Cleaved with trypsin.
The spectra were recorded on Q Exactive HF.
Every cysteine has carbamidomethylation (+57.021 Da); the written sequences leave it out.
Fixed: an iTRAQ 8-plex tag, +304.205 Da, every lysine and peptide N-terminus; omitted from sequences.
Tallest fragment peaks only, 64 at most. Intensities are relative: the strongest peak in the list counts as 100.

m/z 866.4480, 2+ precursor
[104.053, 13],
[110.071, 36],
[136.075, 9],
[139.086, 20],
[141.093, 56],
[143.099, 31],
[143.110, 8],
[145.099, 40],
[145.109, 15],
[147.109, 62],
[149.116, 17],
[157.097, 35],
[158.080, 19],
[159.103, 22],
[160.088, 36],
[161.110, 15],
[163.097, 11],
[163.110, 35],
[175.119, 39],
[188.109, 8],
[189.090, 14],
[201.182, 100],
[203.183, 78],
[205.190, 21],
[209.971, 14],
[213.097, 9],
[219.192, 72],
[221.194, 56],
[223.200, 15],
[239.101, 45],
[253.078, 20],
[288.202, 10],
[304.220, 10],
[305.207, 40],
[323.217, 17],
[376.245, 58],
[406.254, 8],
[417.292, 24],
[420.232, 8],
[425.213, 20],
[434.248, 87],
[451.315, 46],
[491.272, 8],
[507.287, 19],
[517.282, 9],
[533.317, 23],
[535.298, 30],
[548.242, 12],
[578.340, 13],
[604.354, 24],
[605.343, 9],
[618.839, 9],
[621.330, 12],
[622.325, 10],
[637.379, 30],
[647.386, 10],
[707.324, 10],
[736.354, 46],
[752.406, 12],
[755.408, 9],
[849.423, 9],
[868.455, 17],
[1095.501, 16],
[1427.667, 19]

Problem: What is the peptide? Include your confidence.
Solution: AMNDMLN(deam)GEK
Conf.: confident, 98%

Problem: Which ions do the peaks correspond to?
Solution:
451.32 → y1 +K
637.38 → y3 +GE
752.41 → y4 +N(deam)
376.25 → b1 +A
507.29 → b2 +M
621.33 → b3 +N
736.35 → b4 +D
1095.50 → b7 +MLN(deam)
104.05 → immonium M

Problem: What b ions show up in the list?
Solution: b1, b2, b3, b4 and b7.

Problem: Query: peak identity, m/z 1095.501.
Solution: The signal at m/z 1095.501 is annotated b7: the first 7 residues (AMNDMLN), charge 1+.